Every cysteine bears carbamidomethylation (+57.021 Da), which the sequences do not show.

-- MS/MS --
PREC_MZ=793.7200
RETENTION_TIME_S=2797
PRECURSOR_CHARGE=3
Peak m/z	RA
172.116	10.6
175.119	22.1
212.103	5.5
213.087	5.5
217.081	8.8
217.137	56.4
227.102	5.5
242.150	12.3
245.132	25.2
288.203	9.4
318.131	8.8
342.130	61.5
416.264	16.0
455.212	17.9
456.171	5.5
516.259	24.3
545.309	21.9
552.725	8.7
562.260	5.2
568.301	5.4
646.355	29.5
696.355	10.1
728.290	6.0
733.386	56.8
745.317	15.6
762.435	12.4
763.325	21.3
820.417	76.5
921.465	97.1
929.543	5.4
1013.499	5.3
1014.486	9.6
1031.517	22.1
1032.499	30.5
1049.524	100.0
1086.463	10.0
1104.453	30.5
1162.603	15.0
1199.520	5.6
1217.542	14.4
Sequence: MLSETSNPEDLIQTSSTEQLR
Confidence: very high, 99%
Not ruled out: none
Modified residues: none; Formula: C97H163N27O40S; Monoisotopic mass: 2378.1271 Da; Taxon: Homo sapiens; Measured neutral mass: 2378.138 Da
Assignments:
- y1, 175.119
- int(NP), 212.103
- int(SE), 217.081
- a2, 217.137
- int(PE), 227.102
- int(IQ), 242.150
- b2, 245.132
- y2, 288.203
- int(SET), 318.131
- int(PED), 342.130
- y3, 416.264
- int(PEDL), 455.212
- int(NPED), 456.171
- y9-H2O^2, 516.259
- y4, 545.309
- b5, 562.260
- int(PEDLI), 568.301
- y5, 646.355
- int(PEDLIQ), 696.355
- y6, 733.386
- b7-H2O, 745.317
- b7, 763.325
- y7, 820.417
- y8, 921.465
- y9-H2O, 1031.517
- y9-NH3, 1032.499
- y9, 1049.524
- b10, 1104.453
- y10, 1162.603
- b11-H2O, 1199.520
- b11, 1217.542

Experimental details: Derived from Homo sapiens. Proteins were proteolysed with trypsin. Frag. method: HCD.